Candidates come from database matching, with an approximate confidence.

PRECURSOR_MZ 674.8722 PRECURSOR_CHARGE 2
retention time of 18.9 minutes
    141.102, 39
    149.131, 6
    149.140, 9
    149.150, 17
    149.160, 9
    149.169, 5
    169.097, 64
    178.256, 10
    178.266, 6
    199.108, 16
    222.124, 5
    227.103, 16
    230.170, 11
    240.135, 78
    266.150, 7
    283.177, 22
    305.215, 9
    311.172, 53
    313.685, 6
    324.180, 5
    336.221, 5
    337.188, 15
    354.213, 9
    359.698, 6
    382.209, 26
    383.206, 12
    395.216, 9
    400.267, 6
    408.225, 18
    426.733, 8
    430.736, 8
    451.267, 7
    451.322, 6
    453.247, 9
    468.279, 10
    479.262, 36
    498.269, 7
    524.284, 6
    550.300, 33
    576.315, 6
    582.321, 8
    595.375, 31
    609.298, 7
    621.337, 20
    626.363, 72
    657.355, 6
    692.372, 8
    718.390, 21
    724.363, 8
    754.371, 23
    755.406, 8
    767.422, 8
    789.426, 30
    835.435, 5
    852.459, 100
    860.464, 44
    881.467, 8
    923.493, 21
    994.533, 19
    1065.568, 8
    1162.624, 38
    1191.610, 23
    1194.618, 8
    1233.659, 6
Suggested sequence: [TMTpro]-YNGN[Deamidated]GSK[TMTpro] (0.35)
Measured neutral mass: 1347.730 Da
Peak annotations: 595.375 -> y3; 754.371 -> b4; 621.337 -> b3-H2O; 468.279 -> b1; 305.215 -> whole tag; 582.321 -> b2; 767.422 -> y5; 881.467 -> y6; 451.322 -> y1

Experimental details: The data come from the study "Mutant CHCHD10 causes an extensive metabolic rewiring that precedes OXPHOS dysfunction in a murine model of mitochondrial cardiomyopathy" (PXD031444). The material is from Mus musculus. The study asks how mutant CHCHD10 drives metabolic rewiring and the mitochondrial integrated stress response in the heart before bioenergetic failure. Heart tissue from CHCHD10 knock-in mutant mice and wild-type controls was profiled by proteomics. Recorded for this sample: material: heart. The digest was prepared with trypsin. Setup: Orbitrap Fusion Lumos, HCD.